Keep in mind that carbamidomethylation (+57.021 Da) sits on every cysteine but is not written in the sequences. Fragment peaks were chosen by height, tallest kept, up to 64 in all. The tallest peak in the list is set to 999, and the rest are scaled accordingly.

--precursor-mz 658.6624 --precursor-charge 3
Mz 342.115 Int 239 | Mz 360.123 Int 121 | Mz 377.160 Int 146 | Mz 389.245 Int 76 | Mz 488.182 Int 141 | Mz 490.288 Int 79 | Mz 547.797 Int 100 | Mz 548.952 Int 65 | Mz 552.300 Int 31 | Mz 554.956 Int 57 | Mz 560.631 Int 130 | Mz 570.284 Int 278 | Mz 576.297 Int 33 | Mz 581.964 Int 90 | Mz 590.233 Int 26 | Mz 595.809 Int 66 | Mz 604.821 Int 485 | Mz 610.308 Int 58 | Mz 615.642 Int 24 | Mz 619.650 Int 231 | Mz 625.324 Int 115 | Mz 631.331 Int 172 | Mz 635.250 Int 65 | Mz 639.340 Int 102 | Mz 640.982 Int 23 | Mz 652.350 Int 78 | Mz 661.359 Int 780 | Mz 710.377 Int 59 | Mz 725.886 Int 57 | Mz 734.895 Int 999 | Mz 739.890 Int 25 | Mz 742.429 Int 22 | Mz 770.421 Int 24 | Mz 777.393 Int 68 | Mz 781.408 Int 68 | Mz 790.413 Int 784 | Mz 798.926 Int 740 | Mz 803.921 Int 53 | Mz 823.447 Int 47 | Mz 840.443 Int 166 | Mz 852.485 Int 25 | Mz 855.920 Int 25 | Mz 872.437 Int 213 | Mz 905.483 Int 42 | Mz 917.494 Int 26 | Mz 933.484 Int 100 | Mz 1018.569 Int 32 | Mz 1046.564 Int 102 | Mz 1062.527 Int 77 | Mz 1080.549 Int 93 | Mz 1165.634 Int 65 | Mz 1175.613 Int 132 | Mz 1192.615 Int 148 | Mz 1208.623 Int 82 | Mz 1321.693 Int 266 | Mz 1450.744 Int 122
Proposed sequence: ETM(ox)QFLNDRLASYLEK - 99%
Modifications: oxidation on M3; Elemental formula: C86H136N22O29S; Precursor error: +4.5 ppm; Share of listed intensity explained: 68%; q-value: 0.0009
Fragment assignments:
ion	m/z
y3	389.245
y4	552.300
y5	639.340
y6	710.377
y7	823.447
y8++	490.288
y9++	547.797
y10	1208.623
y10++	604.821
y11	1321.693
y11++	661.359
y12++	734.895
y13++	798.926
y14++	872.437
y14+++	581.964
y15+++	615.642
y10-H2O++	595.809
y11-H2O++	652.350
y12-H2O	1450.744
y12-H2O++	725.886
y13-NH3++	790.413
y14-CH4SO++	840.443
b3-H2O	360.123
b4-H2O	488.182
b5-H2O	635.250

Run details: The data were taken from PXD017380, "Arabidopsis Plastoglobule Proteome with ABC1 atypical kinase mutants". This sample is of Arabidopsis thaliana origin. Experimental condition: strain: Col-0; time: 2.5 weeks growth; medium: soil, 16 hour photoperiod. Digestion: trypsin. Mass spectrometer: Q Exactive.